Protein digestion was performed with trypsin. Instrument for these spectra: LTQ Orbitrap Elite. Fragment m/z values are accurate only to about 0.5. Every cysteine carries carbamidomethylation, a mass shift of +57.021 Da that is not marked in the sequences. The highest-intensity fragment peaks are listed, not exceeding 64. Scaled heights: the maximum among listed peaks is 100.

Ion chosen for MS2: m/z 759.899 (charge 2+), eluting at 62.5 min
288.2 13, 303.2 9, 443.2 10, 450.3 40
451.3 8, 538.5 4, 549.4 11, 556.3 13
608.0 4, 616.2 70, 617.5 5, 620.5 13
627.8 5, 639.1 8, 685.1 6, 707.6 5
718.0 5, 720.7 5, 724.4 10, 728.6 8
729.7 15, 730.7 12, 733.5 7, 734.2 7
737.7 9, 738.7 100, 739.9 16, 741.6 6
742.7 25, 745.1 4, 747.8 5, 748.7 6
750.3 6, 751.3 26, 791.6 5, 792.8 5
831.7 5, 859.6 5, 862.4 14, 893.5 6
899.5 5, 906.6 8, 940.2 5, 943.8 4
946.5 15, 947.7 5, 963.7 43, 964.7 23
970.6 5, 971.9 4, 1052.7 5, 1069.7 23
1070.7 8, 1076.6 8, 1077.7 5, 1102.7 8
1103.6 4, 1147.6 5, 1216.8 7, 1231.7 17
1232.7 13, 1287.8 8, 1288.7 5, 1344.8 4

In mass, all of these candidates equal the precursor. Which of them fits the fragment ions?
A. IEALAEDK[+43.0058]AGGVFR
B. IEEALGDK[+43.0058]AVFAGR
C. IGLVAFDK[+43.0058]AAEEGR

Answer: B

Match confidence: 90%
Peak labels: 963.7 = y9, 450.3 = y4, 964.7 = y9 M+1, 1069.7 = b10, 946.5 = y9-NH3, 556.3 = b5, 620.5 = y6, 549.4 = y5, 443.2 = b4, 303.2 = y3, 639.1 = y12(2+), 451.3 = y4 M+1, 906.6 = y8, 1076.6 = y10, 1287.8 = b12, 1070.7 = b10 M+1, 1216.8 = b11, 1052.7 = b10-NH3, 970.6 = b9, 947.7 = y9-NH3 M+1, 899.5 = b8, 791.6 = y7, 1077.7 = y10 M+1, 1288.7 = b12 M+1, 1147.6 = y11, 1344.8 = b13, 538.5 = b5-H2O